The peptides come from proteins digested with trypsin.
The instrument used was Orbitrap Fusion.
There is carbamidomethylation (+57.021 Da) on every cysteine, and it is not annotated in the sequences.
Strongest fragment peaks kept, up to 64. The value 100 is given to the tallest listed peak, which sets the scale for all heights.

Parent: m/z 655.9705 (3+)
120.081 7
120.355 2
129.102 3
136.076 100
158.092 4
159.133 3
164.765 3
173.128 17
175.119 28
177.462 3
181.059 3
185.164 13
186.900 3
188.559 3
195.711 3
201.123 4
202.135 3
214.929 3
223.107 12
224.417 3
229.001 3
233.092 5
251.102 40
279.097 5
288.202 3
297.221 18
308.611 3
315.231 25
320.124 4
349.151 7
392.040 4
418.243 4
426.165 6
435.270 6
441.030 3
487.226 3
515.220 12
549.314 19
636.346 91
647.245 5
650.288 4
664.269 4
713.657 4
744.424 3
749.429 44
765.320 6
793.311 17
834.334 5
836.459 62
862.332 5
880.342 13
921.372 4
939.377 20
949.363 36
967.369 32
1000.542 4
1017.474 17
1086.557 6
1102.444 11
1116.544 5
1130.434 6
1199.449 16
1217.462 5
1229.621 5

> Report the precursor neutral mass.
It is 1964.890 Da, since (m/z − 1.00728) × 3 gives that value.

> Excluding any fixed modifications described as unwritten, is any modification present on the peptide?
No.

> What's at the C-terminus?
Residue: arginine (R).

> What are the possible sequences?
DYDRNESSYSLSNFLR
Confidence: high

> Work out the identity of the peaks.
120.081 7 immonium F
120.355 2 ?
129.102 3 ?
136.076 100 immonium Y
158.092 4 y1-NH3
159.133 3 ?
164.765 3 ?
173.128 17 internal-SL-CO
175.119 28 y1
177.462 3 ?
181.059 3 ?
185.164 13 ?
186.900 3 ?
188.559 3 ?
195.711 3 ?
201.123 4 internal-SL
202.135 3 ?
214.929 3 ?
223.107 12 ?
224.417 3 ?
229.001 3 ?
233.092 5 ?
251.102 40 a2
279.097 5 b2
288.202 3 y2
297.221 18 ?
308.611 3 ?
315.231 25 ?
320.124 4 ?
349.151 7 internal-SNF
392.040 4 ?
418.243 4 y3-NH3
426.165 6 ?
435.270 6 y3
441.030 3 ?
487.226 3 internal-RNES
515.220 12 internal-DRNE
549.314 19 y4
636.346 91 y5
647.245 5 b5-NH3
650.288 4 p-NH3(3+)
664.269 4 b5
713.657 4 ?
744.424 3 ?
749.429 44 y6
765.320 6 a6
793.311 17 b6
834.334 5 ?
836.459 62 y7
862.332 5 b7-H2O
880.342 13 b7
921.372 4 ?
939.377 20 a8
949.363 36 b8-H2O
967.369 32 b8
1000.542 4 ?
1017.474 17 ?
1086.557 6 y9
1102.444 11 a9
1116.544 5 ?
1130.434 6 b9
1199.449 16 b10-H2O
1217.462 5 b10
1229.621 5 ?

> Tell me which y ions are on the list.
y1, y2, y3, y4, y5, y6, y7 and y9.

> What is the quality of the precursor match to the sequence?
We calculate m/z 655.9694, so the error is +1.6 ppm.

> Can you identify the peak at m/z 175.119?
m/z 175.119: y1, the last residue (R), charge 1+.